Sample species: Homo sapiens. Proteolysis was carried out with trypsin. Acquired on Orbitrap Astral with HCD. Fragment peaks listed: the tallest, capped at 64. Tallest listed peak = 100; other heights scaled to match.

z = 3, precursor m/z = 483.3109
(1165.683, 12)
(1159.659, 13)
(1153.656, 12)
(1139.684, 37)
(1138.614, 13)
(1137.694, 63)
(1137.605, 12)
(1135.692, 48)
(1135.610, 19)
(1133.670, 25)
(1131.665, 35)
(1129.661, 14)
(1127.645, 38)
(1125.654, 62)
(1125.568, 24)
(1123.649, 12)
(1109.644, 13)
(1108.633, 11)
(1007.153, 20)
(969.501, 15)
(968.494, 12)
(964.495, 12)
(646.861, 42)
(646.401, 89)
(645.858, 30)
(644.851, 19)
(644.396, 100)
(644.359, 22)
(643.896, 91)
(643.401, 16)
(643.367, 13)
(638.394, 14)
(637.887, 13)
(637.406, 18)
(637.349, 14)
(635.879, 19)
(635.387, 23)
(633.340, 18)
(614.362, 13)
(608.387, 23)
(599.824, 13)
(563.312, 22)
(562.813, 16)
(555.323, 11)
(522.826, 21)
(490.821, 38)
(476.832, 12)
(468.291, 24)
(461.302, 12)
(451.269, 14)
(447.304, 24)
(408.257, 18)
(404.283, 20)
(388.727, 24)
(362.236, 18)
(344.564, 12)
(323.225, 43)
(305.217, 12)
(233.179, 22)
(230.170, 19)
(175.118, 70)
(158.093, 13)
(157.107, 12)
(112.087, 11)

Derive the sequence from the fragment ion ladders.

The precursor at m/z 483.3109 with charge 3+ has a neutral mass of 1446.911 Da.

For the y series, read from the C-terminus and start from water plus a proton (19.018):
y1 175.118: +156.100 = R
y 468.291: +293.173 = a gap consistent with H + R
y 555.323: +87.032 = S
Taking the last y ion from MH+ leaves 892.60 = a gap consistent with K(+304.21) + R, after taking off the terminal +304.21

We read the b series from the N-terminus, starting from a proton (1.007):
b1 404.283: +403.276 = V with the terminal +304.21
b2 461.302: +57.019 = G

Joining the ladders at b 461.302 and y 555.323: 432.30 = K(+304.21)

Together the steps give [+304.2071]-VGK[+304.2071]S{293.173}R, with each open stretch written as its mass.

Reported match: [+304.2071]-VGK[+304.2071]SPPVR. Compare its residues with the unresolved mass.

PPV weighs 293.174, for the gap of 293.173.
Calculated mass 1446.917 Da; observed 1446.911 Da.

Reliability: 0.98
Fragment matches: 112.09 (imm R-NH3), 157.11 (y1-H2O), 158.09 (y1-NH3), 175.12 (y1), 404.28 (b1), 447.30 (b3 2+), 451.27 (y4-NH3), 461.30 (b2), 468.29 (y4), 490.82 (b4 2+), 522.83 (y7 2+), 555.32 (y5), 637.41 (b7 2+)